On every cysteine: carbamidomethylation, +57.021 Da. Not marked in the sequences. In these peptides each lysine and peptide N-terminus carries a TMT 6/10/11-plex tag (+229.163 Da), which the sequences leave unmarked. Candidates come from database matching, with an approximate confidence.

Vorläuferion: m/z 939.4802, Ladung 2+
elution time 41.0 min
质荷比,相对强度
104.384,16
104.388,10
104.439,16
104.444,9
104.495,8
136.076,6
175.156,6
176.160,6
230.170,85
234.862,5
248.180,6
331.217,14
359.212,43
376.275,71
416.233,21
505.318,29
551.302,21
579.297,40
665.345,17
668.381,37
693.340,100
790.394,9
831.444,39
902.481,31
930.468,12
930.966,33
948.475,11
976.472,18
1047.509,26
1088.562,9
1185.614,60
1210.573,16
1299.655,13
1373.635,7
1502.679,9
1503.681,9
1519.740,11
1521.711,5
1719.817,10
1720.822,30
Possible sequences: {"EGYNPWAYYEK": "99%"}
Formula: C84[13C]8H126N16[15N]2O24
Monoisotopic mass: 1876.9401 Da
Precursor mass error: +3.0 ppm
Bonds covered: 10 of 10
Protein match: Alpha-1,4 glucan phosphorylase (DQK91_00720, A0A6P1ZKK9)
Residues: 736-746
Protein's organism: Oceanidesulfovibrio marinus
Order not shown by the fragments: none
Marked peaks:
- 376.28: y(1)
- 505.32: y(2)
- 668.38: y(3)
- 831.44: y(4)
- 902.48: y(5)
- 1088.56: y(6)
- 1185.61: y(7)
- 1299.66: y(8)
- 1519.74: y(10)
- 359.21: b(1)
- 416.23: b(2)
- 579.30: b(3)
- 693.34: b(4)
- 790.39: b(5)
- 976.47: b(6)
- 1047.51: b(7)
- 1210.57: b(8)
- 1373.64: b(9)
- 1502.68: b(10)
- 331.22: a(1)
- 551.30: a(3)
- 665.35: a(4)
- 948.48: a(6)
- 930.47: parent-H2O^2
- 930.97: parent-NH3^2
- 136.08: imm(Y)
- 230.17: tag ion
- 1503.68: b(10) M+1

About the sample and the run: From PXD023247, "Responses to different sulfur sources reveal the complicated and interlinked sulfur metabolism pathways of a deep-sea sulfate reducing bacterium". The sample analysed here came from Oceanidesulfovibrio marinus. Recorded for this sample: run type: fraction series; strain: CS1; material: cells. The enzyme used for digestion was trypsin. Acquisition details: instrument Q Exactive Plus, fragmentation HCD.